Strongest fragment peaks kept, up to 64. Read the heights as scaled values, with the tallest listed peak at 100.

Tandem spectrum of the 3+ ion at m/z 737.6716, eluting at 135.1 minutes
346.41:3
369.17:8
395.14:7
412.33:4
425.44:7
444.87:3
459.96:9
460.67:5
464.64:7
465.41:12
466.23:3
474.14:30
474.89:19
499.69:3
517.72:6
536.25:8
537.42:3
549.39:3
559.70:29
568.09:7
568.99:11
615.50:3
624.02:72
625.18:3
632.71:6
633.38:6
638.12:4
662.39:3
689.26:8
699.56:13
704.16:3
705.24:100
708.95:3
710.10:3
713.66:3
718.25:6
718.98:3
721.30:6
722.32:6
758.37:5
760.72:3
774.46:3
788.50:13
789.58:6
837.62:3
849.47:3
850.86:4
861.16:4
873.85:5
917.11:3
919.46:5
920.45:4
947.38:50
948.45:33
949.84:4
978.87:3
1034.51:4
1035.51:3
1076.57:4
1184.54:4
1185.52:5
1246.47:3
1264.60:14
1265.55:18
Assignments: 369.17: y3, 465.41: y8-H2O++, 474.14: y8++, 536.25: y4, 537.42: y4 isotope, 624.02: b9-H2O++, 689.26: b4, 705.24: precursor-H3PO4+++, 721.30: y6, 774.46: b12++, 788.50: b5, 789.58: b5 isotope, 849.47: y8-H3PO4, 919.46: b6, 920.45: b6 isotope, 947.38: y8, 948.45: y8 isotope, 1034.51: b7, 1035.51: b7 isotope, 1076.57: y9, 1264.60: b9
Suggested sequence: [TMT6plex]-MSLQVMDTEPEGQS[Phospho]PPR
Confidence: secure
Mods: a TMT 6/10/11-plex tag on the N-terminus and phosphorylation on S14
Calculated monoisotopic mass: 2209.9952 Da
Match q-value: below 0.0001
Source protein: Phospholipid phosphatase-related protein type 4 (Plppr4, Q7TME0)
Residues whose order the peaks leave open: M1-Q4, P10-E11, P15-R17

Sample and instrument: Organism of origin: Mus musculus. Protease: trypsin. Spectra were recorded on Orbitrap Fusion using CID fragmentation. Expect fragment mass errors of up to 0.5 m/z.